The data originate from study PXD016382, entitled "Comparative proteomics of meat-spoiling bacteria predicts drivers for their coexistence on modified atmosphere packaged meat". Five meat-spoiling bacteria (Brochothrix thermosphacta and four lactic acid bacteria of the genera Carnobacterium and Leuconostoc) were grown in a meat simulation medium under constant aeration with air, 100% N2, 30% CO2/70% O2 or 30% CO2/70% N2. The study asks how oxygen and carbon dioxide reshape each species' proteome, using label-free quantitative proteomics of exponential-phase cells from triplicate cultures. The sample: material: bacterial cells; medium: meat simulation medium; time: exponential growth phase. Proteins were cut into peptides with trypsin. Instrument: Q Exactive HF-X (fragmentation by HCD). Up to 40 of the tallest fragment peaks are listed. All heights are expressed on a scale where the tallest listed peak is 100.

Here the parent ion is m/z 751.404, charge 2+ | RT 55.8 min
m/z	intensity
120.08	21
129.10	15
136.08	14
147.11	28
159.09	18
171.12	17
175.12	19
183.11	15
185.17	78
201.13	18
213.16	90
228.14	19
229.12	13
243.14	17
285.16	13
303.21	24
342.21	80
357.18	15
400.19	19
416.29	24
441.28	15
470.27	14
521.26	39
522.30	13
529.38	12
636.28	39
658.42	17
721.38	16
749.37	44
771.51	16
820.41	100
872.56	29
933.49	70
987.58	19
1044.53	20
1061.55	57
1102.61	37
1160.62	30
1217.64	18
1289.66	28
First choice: LGNDN[+0.9840]DTLEILGVK (prob. 0.99)
PTMs: deamidation on N5; Formula: C64H108N16O25; Matched intensity: 24%; Backbone bonds with an ion: 11 of 13; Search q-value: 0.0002; Neutral mass: 1500.793 Da; Stretches of unproven order: L1-G2, G12-V13
Peak annotations:
129.10 y1-H2O+
147.11 y1+
171.12 b2+
285.16 b3+
303.21 y3+
400.19 b4+
416.29 y4+
529.38 y5+
658.42 y6+
771.51 y7+
872.56 y8+
987.58 y9+
1102.61 y10+
1217.64 y11+